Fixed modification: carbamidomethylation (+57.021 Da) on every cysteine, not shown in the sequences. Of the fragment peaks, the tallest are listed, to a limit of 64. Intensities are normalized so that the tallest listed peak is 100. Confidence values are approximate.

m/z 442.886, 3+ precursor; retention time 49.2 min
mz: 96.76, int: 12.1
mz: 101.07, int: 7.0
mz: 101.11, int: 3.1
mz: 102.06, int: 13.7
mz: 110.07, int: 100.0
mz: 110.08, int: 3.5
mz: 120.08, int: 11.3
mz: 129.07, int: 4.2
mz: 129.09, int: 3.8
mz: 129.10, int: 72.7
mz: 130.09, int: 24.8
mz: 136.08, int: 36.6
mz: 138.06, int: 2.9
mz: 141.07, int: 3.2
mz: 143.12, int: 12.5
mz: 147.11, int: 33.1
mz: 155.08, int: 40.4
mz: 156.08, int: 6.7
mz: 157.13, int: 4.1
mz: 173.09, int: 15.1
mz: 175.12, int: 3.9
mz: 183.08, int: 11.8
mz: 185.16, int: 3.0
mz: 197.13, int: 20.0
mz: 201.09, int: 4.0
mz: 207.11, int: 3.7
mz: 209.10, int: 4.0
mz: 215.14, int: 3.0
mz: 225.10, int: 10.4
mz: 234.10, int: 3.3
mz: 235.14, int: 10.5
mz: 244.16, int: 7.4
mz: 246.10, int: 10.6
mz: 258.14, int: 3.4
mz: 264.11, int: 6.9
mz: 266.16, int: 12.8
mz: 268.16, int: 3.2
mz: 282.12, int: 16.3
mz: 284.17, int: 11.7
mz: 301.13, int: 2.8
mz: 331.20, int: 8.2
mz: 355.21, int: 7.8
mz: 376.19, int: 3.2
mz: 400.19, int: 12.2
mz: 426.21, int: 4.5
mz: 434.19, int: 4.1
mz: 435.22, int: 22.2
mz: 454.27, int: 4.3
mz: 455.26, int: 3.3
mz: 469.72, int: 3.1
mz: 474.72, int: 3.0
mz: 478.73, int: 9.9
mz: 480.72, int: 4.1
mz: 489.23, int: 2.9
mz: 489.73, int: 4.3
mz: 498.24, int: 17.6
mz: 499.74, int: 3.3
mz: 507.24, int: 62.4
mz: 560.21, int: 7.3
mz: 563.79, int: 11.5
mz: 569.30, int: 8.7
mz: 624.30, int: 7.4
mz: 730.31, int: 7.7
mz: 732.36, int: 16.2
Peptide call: EALGSHYDVAHK
Conf.: near certain
Calculated mass: 1325.6364 Da
Matched intensity: 69%
Bonds covered: 10 of 11
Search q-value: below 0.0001
Source protein: glutathione transferase (TRIADDRAFT_38086, B3S535)
Observed mass: 1325.636 Da
Peaks accounted for:
mz: 96.76, int: 12.1 unknown
mz: 101.07, int: 7.0 unknown
mz: 101.11, int: 3.1 imm(K)
mz: 102.06, int: 13.7 a1
mz: 110.07, int: 100.0 imm(H)
mz: 110.08, int: 3.5 unknown
mz: 120.08, int: 11.3 unknown
mz: 129.07, int: 4.2 unknown
mz: 129.09, int: 3.8 unknown
mz: 129.10, int: 72.7 y1-H2O
mz: 130.09, int: 24.8 y1-NH3
mz: 136.08, int: 36.6 imm(Y)
mz: 138.06, int: 2.9 unknown
mz: 141.07, int: 3.2 unknown
mz: 143.12, int: 12.5 unknown
mz: 147.11, int: 33.1 y1
mz: 155.08, int: 40.4 unknown
mz: 156.08, int: 6.7 unknown
mz: 157.13, int: 4.1 unknown
mz: 173.09, int: 15.1 a2
mz: 175.12, int: 3.9 unknown
mz: 183.08, int: 11.8 b2-H2O
mz: 185.16, int: 3.0 unknown
mz: 197.13, int: 20.0 unknown
mz: 201.09, int: 4.0 b2
mz: 207.11, int: 3.7 unknown
mz: 209.10, int: 4.0 AH internal
mz: 215.14, int: 3.0 unknown
mz: 225.10, int: 10.4 SH internal
mz: 234.10, int: 3.3 unknown
mz: 235.14, int: 10.5 unknown
mz: 244.16, int: 7.4 unknown
mz: 246.10, int: 10.6 unknown
mz: 258.14, int: 3.4 LGS internal
mz: 264.11, int: 6.9 GSH-H2O internal
mz: 266.16, int: 12.8 y2-H2O
mz: 268.16, int: 3.2 unknown
mz: 282.12, int: 16.3 GSH internal
mz: 284.17, int: 11.7 y2
mz: 301.13, int: 2.8 HY internal
mz: 331.20, int: 8.2 unknown
mz: 355.21, int: 7.8 y3
mz: 376.19, int: 3.2 y10+++
mz: 400.19, int: 12.2 unknown
mz: 426.21, int: 4.5 y7-H2O++
mz: 434.19, int: 4.1 unknown
mz: 435.22, int: 22.2 y7++
mz: 454.27, int: 4.3 y4
mz: 455.26, int: 3.3 unknown
mz: 469.72, int: 3.1 y8-H2O++
mz: 474.72, int: 3.0 unknown
mz: 478.73, int: 9.9 y8++
mz: 480.72, int: 4.1 unknown
mz: 489.23, int: 2.9 unknown
mz: 489.73, int: 4.3 unknown
mz: 498.24, int: 17.6 y9-H2O++
mz: 499.74, int: 3.3 unknown
mz: 507.24, int: 62.4 y9++
mz: 560.21, int: 7.3 unknown
mz: 563.79, int: 11.5 y10++
mz: 569.30, int: 8.7 y5
mz: 624.30, int: 7.4 unknown
mz: 730.31, int: 7.7 unknown
mz: 732.36, int: 16.2 y6

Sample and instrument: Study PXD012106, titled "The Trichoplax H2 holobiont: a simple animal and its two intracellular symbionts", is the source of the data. Taxonomy: Trichoplax sp. H2. Sample conditions: material: whole animals. The peptides result from digestion with trypsin. The mass spectrometer used was Q Exactive, with HCD as the fragmentation method.